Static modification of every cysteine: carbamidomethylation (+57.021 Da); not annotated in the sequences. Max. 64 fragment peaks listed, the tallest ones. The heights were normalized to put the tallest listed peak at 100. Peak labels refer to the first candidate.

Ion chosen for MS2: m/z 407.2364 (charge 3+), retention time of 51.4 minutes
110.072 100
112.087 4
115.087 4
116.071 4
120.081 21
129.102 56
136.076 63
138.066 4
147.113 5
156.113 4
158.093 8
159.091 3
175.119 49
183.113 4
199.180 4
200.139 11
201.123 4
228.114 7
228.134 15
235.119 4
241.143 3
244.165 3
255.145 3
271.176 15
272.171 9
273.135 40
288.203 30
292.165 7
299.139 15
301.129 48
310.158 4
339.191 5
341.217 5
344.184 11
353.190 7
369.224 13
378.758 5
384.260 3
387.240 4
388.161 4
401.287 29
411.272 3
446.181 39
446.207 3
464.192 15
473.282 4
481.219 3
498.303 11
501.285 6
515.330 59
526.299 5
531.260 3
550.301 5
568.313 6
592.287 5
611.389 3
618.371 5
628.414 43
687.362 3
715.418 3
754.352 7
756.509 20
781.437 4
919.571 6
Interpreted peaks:
| m/z | ion |
|---|---|
| 175.12 | y1 +R |
| 288.20 | y2 +I |
| 401.29 | y3 +I |
| 515.33 | y4 +N |
| 628.41 | y5 +L |
| 756.51 | y6 +K |
| 378.76 | y6++ |
| 919.57 | y7 +Y |
| 301.13 | b2 +HY |
| 464.19 | b3 +Y |
| 592.29 | b4 +K |
| 353.19 | b5++ +L |
| 158.09 | y1-NH3 |
| 271.18 | y2-NH3 |
| 384.26 | y3-NH3 |
| 498.30 | y4-NH3 |
| 611.39 | y5-NH3 |
| 446.18 | b3-H2O |
| 687.36 | b5-H2O |
| 344.18 | b5-H2O++ |
| 273.14 | a2 |
| 200.14 | int. LN-CO |
| 228.13 | int. LN |
| 292.17 | int. YK |
| 341.22 | int. LNI |
| 568.31 | int. YYKL |
| 110.07 | immonium H |
| 112.09 | immonium R-NH3 |
| 136.08 | immonium Y |
Sequence: HYYKLNIIR (0.99)
Calculated monoisotopic mass: 1218.6873 Da
Error: +0.0 ppm
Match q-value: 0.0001
Protein match: Transcription factor ETV6 (Etv6, P97360)
Residues: 396-404

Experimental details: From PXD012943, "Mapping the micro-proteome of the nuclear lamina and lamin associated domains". Species sampled: Mus musculus. The digesting enzyme was trypsin. Instrument: LTQ Orbitrap; fragmentation: HCD.